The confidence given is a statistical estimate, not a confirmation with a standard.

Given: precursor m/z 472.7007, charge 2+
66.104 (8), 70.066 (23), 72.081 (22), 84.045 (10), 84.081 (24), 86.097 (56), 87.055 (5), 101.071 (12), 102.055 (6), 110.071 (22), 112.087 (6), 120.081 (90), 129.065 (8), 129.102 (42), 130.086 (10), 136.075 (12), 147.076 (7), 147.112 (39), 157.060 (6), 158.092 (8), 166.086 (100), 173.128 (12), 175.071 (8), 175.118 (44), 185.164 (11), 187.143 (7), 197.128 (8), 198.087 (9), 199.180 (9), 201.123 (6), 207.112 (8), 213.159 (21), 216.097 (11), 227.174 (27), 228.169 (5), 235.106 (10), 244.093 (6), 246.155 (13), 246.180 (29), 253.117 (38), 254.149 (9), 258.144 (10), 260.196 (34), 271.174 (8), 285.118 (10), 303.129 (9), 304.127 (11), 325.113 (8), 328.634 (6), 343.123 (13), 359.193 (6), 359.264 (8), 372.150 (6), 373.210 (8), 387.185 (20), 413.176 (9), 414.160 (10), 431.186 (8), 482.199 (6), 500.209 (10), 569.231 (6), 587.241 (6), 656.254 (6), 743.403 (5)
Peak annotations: 166.086 [y1+] | 120.081 [F immonium] | 253.117 [y2+] | 343.123 [b4-NH3+] | 101.071 [a1+] | 216.097 [b2+] | 414.160 [b5-NH3+] | 500.209 [b6-H2O+] | 84.045 [Q-NH3 immonium] | 235.106 [y2-H2O+] | 285.118 [b3-H2O+] | 413.176 [b5-H2O+] | 198.087 [b2-H2O+] | 303.129 [b3+] | 431.186 [b5+] | 587.241 [b7-H2O+]
Peptide: QSSGASSSSF
Confidence: 99%
Alternatives: none
Modifications: none
Elemental formula: C37H57N11O18
Monoisotopic mass: 943.3883 Da
Mass error: -1.5 ppm
Observed mass: 943.387 Da
Order not shown by the fragments: Q1-S2, G4-A5

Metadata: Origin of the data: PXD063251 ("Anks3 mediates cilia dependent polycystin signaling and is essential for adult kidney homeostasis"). This one is from Mus musculus. Conditions of this sample: strain: Pkd1 flox/flox; Pax8rtTA; TetOCre; material: primary kidney cell culture; extract: anti-Anks3 immunoprecipitate, 75 kDa gel band. Enzyme used for proteolysis: trypsin. MS instrument: Q Exactive Plus.